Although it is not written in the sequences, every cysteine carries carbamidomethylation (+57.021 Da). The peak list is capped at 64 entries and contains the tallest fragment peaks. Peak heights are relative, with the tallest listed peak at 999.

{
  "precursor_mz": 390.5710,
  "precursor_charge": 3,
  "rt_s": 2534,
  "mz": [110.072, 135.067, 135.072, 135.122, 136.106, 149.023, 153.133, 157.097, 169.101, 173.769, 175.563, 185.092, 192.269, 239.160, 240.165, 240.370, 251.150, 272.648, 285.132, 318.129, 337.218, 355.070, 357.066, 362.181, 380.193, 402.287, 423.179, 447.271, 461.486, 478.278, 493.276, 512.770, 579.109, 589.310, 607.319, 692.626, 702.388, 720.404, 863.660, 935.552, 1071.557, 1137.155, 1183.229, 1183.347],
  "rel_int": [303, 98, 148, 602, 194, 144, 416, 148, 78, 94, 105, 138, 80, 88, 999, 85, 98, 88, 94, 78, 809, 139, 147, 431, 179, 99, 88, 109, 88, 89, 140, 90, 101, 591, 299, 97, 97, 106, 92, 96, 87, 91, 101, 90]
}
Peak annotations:
153.13 → y1 +K[+6.0201]
240.17 → y2 +S
337.22 → y3 +P
380.19 → b3 +ELH
493.28 → b4 +I
607.32 → b5 +N
720.40 → b6 +L
135.12 → y1-H2O
136.11 → y1-NH3
362.18 → b3-H2O
589.31 → b5-H2O
702.39 → b6-H2O
157.10 → int. PS-CO
185.09 → int. PS
251.15 → int. LH
478.28 → int. LHIN
110.07 → immonium H
Plausible peptides:
1. ELHINLIPSK[+6.0201]	secure
Mods: a heavy SILAC label on K10
Chemical formula: C47[13C]6H90N14O15
Calculated monoisotopic mass: 1168.6911 Da
Error: +0.0 ppm
Matched intensity: 68%
Bond coverage: 7 of 9
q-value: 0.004
From protein: Heat shock protein HSP 90-alpha (Hsp90aa1, P07901)
Precursor neutral mass: 1168.691 Da
Order taken from the database: E1-H3

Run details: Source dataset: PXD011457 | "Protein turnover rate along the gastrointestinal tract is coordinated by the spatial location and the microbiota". The sample under study is from Mus musculus. Protein digestion was performed with trypsin. The experiment used HCD for fragmentation.